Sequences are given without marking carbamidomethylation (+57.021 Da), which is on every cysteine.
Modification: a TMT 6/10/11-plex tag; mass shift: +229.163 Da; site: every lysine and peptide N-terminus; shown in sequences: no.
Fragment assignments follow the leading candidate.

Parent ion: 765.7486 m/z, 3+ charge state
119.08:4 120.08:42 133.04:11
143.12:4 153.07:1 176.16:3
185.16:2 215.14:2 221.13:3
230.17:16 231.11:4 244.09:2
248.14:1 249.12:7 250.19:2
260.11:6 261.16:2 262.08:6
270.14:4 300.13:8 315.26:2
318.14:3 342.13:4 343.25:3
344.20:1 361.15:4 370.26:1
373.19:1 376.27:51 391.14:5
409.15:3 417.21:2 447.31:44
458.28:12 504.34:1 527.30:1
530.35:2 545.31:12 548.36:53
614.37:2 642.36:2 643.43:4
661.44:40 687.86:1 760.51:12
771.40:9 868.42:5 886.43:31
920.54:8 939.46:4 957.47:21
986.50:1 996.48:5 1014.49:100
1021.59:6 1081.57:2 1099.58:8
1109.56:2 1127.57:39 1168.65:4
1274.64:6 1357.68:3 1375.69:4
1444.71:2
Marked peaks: 376.27 [y1], 447.31 [y2], 548.36 [y3], 661.44 [y4], 760.51 [y5], 920.54 [y6], 1021.59 [y7], 1168.65 [y8], 343.25 [b1], 458.28 [b2], 545.31 [b3], 642.36 [b4], 771.40 [b5], 886.43 [b6], 957.47 [b7], 1014.49 [b8], 1127.57 [b9], 1274.64 [b10], 1375.69 [b11], 530.35 [y3-18], 643.43 [y4-18], 527.30 [b3-18], 868.42 [b6-18], 939.46 [b7-18], 996.48 [b8-18], 1109.56 [b9-18], 1357.68 [b11-18], 315.26 [a1], 614.37 [a4], 986.50 [a8], 1099.58 [a9], 215.14 [internal LT], 221.13 [internal FT-28], 231.11 [internal FT-18], 244.09 [internal DAG], 249.12 [internal FT], 260.11 [internal CV], 261.16 [internal IF], 262.08 [internal TC], 342.13 [internal PED], 361.15 [internal TCV], 373.19 [internal CVL], 391.14 [internal FTC-18], 409.15 [internal FTC], 120.08 [immonium F], 133.04 [immonium C(cam)], 230.17 [tag ion]
Top candidate: IDSPEDAGIFTCVLTAK
Match confidence: firm, 99%
Runners-up: none found
Elemental formula: C96[13C]8H169N21[15N]2O32S | Matched intensity: 94% | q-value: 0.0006 | Protein: Ig-like domain-containing protein (NEMVEDRAFT_v1g246645, A7SPS4) | Taxon: Nematostella vectensis | Neutral mass: 2294.224 Da

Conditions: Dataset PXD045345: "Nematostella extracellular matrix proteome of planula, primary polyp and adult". Sample organism: Nematostella vectensis. Experimental condition: material: decellularized mesoglea (extracellular matrix). The peptides come from proteins digested with trypsin. Mass spectrometer used: Q Exactive.